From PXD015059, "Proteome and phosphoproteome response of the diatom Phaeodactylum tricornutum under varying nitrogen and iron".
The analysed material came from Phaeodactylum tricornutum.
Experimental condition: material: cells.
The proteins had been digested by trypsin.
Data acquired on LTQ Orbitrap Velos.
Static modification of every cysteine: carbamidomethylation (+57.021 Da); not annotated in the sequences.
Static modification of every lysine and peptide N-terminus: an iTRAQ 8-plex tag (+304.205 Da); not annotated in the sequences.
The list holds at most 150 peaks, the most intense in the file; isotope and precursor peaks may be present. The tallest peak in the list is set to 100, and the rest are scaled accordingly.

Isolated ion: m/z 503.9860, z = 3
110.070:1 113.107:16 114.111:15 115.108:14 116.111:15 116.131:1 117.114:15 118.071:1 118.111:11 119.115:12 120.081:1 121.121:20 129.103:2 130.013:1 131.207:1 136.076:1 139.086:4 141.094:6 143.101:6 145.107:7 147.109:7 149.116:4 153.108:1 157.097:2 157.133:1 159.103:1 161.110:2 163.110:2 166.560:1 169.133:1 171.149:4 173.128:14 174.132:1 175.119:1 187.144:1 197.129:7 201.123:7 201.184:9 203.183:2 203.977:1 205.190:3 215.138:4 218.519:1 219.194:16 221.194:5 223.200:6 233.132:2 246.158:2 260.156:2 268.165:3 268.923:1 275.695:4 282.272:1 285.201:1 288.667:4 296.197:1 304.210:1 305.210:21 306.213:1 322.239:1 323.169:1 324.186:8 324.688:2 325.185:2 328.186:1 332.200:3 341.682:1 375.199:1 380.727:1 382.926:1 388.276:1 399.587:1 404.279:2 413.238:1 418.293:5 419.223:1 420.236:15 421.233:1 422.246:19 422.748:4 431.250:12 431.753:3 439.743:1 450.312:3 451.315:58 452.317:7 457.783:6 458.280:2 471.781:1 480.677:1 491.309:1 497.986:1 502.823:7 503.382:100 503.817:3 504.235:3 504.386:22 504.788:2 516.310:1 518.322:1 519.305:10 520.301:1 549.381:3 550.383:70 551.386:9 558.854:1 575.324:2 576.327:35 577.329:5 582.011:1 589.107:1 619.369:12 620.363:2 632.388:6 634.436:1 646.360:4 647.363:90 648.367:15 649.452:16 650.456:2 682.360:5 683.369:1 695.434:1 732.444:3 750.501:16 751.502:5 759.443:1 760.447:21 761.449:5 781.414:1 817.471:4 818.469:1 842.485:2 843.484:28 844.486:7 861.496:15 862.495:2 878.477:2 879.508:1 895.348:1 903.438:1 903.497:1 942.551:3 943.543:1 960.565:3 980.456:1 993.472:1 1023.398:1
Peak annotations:
451.32  y1
550.38  y2
275.70  y2²⁺
649.45  y3
750.50  y4
420.24  b1
519.31  b2
576.33  b3
647.36  b4
760.45  b5
861.50  b6
960.57  b7
843.48  b6-H2O
942.55  b7-H2O
491.31  a2
619.37  a4
497.99  precursor-H2O³⁺
129.10  internal-VG-CO
157.10  internal-VG
173.13  internal-TV-CO
187.14  internal-IT-CO
197.13  internal-IT-H2O
201.12  internal-TV
215.14  internal-IT
305.21  whole tag
113.11  reporter
114.11  reporter
115.11  reporter
116.11  reporter
117.11  reporter
118.11  reporter
119.12  reporter
121.12  reporter
174.13  internal-TV-CO iso1
306.21  whole tag iso1
452.32  y1 iso1
551.39  y2 iso1
577.33  b3 iso1
648.37  b4 iso1
650.46  y3 iso1
751.50  y4 iso1
761.45  b5 iso1
844.49  b6-H2O iso1
862.50  b6 iso1
Peptide: DVGAITVVK - 99%
Precursor mass error: -1.7 ppm
Matched intensity: 62%
Bonds covered: 8 of 8
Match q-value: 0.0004
Taxon: Phaeodactylum tricornutum
Residues the ladder does not order: none